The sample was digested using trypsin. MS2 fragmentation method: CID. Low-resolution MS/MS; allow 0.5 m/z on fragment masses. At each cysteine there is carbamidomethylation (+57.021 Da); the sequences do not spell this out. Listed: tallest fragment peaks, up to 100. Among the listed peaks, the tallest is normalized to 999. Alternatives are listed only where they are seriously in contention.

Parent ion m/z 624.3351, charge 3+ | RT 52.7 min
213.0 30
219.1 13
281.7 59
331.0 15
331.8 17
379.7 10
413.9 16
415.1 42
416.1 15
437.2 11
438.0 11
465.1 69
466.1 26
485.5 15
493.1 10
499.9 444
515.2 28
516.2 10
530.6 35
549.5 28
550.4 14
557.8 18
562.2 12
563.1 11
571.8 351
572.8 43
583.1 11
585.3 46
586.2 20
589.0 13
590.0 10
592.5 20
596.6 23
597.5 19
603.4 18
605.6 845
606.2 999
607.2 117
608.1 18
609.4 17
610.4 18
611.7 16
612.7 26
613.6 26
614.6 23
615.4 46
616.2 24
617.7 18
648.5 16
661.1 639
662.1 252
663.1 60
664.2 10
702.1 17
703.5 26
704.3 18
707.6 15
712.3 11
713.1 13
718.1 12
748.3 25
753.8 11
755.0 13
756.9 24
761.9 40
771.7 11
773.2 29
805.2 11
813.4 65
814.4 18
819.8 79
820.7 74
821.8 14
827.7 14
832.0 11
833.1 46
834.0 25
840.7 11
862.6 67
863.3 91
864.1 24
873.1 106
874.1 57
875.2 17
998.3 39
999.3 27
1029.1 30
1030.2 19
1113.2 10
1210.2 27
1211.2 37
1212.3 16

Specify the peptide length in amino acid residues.
Peptide length = 17 residues.

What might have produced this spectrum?
HVEVPVPDPQADEVLVK (99%)

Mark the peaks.
773.2: y7
998.3: y9
499.9: y9++
606.2: y11++
465.1: b4
281.7: b5++
661.1: b6
873.1: b8
549.5: b10++
585.3: b11++
756.9: b14++
813.4: b15++
863.3: b16++
466.1: b4 13C
662.1: b6 13C
874.1: b8 13C
999.3: y9 13C

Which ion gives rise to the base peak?
The peak at m/z 606.2 comes from y11++, that is, the last 11 residues (PDPQADEVLVK), charge 2+.

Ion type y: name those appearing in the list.
y7, y9 and y11.